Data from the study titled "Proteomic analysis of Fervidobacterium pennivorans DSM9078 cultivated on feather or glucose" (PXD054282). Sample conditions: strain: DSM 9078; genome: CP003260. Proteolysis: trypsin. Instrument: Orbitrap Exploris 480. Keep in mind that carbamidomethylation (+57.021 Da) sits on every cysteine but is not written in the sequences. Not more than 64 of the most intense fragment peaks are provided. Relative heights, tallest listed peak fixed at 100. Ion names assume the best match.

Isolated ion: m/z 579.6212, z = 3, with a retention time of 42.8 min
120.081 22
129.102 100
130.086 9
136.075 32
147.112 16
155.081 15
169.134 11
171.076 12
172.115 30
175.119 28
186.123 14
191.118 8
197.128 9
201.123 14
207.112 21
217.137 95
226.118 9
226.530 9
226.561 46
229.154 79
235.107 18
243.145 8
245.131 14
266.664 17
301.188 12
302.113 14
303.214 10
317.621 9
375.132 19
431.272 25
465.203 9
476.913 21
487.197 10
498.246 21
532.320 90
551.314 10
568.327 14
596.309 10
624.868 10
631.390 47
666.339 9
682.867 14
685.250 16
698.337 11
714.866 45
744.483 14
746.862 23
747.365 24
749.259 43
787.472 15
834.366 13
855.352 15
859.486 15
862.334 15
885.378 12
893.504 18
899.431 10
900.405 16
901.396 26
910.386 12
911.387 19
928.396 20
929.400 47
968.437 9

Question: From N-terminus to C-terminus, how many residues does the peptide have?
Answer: 17 residues long.

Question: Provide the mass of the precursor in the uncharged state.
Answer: By the relation M = (m/z − 1.00728) × 3, M is 1735.842 Da.

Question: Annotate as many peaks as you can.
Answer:
- 217.137: a2
- 532.320: y5
- 631.390: y6
- 714.866: y15-64^2
- 175.119: y1
- 431.272: y4
- 747.365: y15^2+i
- 746.862: y15^2
- 498.246: y15^3
- 266.664: y5^2
- 245.131: b2
- 698.337: y14^2
- 596.309: y12^2
- 303.214: y2
- 487.197: int PGM(ox)GGA
- 666.339: y14-64^2

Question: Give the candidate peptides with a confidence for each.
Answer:
#1 MIPGM(ox)GGAM(ox)DLVTGAKR (99%)